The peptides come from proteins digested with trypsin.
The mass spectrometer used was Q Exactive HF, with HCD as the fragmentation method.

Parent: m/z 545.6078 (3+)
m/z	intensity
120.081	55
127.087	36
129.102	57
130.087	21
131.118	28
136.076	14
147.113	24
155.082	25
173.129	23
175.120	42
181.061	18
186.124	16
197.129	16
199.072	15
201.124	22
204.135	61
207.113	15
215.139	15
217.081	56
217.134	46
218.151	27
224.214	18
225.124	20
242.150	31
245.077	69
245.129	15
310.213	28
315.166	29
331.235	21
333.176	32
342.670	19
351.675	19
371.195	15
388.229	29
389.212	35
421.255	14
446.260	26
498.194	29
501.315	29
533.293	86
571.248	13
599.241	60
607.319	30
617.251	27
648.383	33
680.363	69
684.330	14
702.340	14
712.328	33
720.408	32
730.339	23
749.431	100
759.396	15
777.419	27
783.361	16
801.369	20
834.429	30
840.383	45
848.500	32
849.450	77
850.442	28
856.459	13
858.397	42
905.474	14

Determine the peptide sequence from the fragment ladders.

Precursor m/z 545.6078 at 3+ works out to 1633.802 Da neutral mass.

y ladder, read from the C-terminal end, beginning with water plus a proton (19.018):
y1 147.113: +128.095 = K
y2 204.135: +57.022 = G
y3 333.176: +129.041 = E
y4 446.260: +113.084 = L/I
y5 533.293: +87.033 = S
y6 680.363: +147.070 = F
y7 777.419: +97.056 = P
y8 834.429: +57.010 = G
y9 905.474: +71.045 = A
Delta (MH+ - last y): 729.33 = residues left unassigned

b ladder (N-terminus first), start = proton (1.007):
b2 245.077: +244.070 = possibly D + E, or M(+15.99) + P
b? 617.251: +372.174 = maybe W + W
b? 730.339: +113.088 = L/I
b? 801.369: +71.030 = A
b? 858.397: +57.028 = G

The steps fix <244.070><372.174>LAGPFSLEGK, where a mass stands for residues that they leave open. Leu and Ile weigh the same, so both are written L.

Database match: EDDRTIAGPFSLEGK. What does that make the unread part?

Gap 244.070 -> ED (244.070)
Gap 372.174 -> DRT (372.176)
Whole peptide: calculated 1633.795 Da, measured 1633.802.

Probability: 99%
Assignments: 533.293: y5, 245.077: b2, 680.363: y6, 204.135: y2, 599.241: b5-18, 129.102: y1-18, 217.081: a2, 120.081: imm(F), 217.134: internal-PF-28, 840.383: b8-18, 858.397: b8, 127.087: internal-GP-28, 389.212: y7^2, 712.328: b6-18, 333.176: y3, 242.150: internal-IAG, 834.429: y8, 315.166: y3-18, 498.194: b4-18, 617.251: b5, 777.419: y7, 446.260: y4, 155.082: internal-GP, 147.113: y1, 730.339: b6, 173.129: internal-SL-28, 201.124: internal-SL, 130.087: y1-17, 801.369: b7, 783.361: b7-18, 186.124: y2-18, 197.129: internal-TI-18, 215.139: internal-TI, 245.129: internal-PF, 702.340: a6, 905.474: y9